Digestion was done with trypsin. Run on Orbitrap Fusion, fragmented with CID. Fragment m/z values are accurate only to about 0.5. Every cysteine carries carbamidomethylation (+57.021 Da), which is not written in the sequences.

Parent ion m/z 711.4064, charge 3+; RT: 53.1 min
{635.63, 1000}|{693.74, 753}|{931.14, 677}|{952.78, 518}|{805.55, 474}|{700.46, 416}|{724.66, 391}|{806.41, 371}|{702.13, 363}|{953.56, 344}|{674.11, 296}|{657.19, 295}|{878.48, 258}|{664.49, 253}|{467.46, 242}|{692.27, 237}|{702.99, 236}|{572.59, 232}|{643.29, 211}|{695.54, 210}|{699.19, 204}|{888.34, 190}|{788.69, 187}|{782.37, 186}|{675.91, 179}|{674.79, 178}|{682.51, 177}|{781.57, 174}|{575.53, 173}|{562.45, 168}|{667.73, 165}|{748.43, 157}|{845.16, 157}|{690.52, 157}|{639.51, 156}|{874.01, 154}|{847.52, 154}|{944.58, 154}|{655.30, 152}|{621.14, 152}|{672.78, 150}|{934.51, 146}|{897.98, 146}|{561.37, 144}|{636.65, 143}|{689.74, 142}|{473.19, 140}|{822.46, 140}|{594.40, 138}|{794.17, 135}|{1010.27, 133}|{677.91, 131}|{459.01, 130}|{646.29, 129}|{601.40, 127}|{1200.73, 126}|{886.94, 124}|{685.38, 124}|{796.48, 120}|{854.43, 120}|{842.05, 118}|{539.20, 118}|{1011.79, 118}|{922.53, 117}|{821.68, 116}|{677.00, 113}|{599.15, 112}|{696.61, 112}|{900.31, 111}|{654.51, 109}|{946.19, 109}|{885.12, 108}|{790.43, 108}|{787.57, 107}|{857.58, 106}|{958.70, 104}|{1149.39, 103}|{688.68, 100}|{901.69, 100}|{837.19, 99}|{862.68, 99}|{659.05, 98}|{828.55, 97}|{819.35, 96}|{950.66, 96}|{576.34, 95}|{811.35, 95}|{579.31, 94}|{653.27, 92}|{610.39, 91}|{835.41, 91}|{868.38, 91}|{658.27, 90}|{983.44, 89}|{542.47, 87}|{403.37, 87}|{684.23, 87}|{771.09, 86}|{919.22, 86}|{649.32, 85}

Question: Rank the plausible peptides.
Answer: IDSQQLGIKTDKPFSVSLR - near certain, 99%

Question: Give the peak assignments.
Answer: 561.37 y5; 575.53 y10²⁺; 635.63 y17³⁺; 639.51 y11²⁺; 664.49 b12²⁺; 685.38 b6; 724.66 y13²⁺; 805.55 y7; 845.16 y15²⁺; 952.78 y17²⁺; 983.44 b9; 1010.27 y18²⁺

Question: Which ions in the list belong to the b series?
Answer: b6, b9 and b12.

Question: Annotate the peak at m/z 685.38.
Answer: m/z 685.38 is b6: the first 6 residues (IDSQQL), charge 1+.

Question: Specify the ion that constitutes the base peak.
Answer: The ion at m/z 635.63 is y17³⁺, corresponding to the last 17 residues (SQQLGIKTDKPFSVSLR), charge 3+.